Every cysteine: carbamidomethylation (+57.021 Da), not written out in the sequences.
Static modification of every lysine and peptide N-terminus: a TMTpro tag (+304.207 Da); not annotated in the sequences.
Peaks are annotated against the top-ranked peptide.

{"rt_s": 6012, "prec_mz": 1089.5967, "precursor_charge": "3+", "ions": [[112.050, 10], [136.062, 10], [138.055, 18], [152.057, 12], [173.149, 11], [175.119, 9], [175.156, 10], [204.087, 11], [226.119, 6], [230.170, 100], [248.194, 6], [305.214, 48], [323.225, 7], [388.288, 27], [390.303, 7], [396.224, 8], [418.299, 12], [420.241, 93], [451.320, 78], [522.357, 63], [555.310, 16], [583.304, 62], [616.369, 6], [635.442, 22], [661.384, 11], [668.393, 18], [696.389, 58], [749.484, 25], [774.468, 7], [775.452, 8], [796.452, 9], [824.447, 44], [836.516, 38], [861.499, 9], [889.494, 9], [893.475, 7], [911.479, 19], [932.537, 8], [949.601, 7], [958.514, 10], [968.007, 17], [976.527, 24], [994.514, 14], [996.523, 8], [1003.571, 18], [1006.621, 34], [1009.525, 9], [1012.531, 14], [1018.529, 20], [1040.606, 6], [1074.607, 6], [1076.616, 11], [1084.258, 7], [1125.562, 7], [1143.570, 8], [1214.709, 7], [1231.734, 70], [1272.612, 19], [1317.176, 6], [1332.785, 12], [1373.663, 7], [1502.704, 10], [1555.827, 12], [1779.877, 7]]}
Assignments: 451.320 (y1) | 522.357 (y2) | 635.442 (y3) | 749.484 (y4) | 836.516 (y5) | 949.601 (y6) | 1006.621 (y7) | 1231.734 (y9) | 616.369 (y9²⁺) | 1332.785 (y10) | 420.241 (b1) | 583.304 (b2) | 696.389 (b3) | 824.447 (b4) | 911.479 (b5) | 1012.531 (b6) | 1143.570 (b7) | 1272.612 (b8) | 1373.663 (b9) | 1502.704 (b10) | 968.007 (b11²⁺) | 1018.529 (b12²⁺) | 1214.709 (y9-NH3) | 893.475 (b5-H2O) | 994.514 (b6-H2O) | 1125.562 (b7-H2O) | 1009.525 (b12-H2O²⁺) | 555.310 (a2) | 668.393 (a3) | 796.452 (a4) | 226.119 (internal PQ) | 396.224 (internal PQGL) | 305.214 (tag ion)
Likeliest peptide: DYIQSTMETEKTPQGLSNLAK
Estimated confidence: confident
Modifications: only the fixed ones | Elemental formula: C124[13C]21H239N29[15N]6O46S | Calculated monoisotopic mass: 3265.7686 Da | Mass error: -0.1 ppm | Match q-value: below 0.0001 | Protein match: EKC/KEOPS complex subunit TP53RK (TP53RK, Q96S44) | Measured neutral mass: 3265.768 Da | Order not shown by the fragments: P13-Q14

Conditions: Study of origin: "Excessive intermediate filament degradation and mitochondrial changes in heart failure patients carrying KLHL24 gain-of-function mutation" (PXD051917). The sample under study is from Homo sapiens. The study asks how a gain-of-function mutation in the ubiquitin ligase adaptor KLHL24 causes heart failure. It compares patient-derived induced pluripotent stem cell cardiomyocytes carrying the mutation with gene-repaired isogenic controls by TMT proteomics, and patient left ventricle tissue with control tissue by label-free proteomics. The digesting enzyme was trypsin. MS/MS on Orbitrap Exploris 480, fragmentation by HCD.